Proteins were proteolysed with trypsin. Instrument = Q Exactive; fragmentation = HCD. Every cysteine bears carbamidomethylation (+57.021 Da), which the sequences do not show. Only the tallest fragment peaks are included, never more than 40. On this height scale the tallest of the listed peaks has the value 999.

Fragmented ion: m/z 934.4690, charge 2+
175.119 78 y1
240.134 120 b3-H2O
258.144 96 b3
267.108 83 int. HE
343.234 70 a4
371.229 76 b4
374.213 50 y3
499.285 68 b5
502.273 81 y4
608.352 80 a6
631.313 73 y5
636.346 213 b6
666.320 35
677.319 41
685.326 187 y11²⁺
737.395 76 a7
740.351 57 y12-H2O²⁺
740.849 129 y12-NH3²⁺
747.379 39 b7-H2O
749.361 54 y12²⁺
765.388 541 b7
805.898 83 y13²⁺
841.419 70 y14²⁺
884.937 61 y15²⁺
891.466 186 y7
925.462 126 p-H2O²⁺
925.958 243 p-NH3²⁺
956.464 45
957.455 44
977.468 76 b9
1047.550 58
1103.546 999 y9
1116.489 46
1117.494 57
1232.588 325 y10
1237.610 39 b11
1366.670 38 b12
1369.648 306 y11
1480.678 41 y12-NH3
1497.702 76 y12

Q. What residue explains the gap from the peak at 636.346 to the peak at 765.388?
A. For a gap of 129.042, the match is glutamate (E), with residue mass 129.043.

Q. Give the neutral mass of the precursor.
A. It is 1866.923 Da, since (m/z − 1.00728) × 2 gives that value.

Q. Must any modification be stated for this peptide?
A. Nope.

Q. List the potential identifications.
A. VSALQHEPDFIEQAQR
Confidence: 99%

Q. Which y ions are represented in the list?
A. y1, y3, y4, y5, y7, y9, y10, y11, y12, y13, y14 and y15.

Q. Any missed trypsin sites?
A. None.

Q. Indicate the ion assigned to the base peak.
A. m/z 1103.546 is due to y9, that is, the last 9 residues (PDFIEQAQR), charge 1+.

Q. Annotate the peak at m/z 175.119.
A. At m/z 175.119: y1, corresponding to the last residue (R), charge 1+.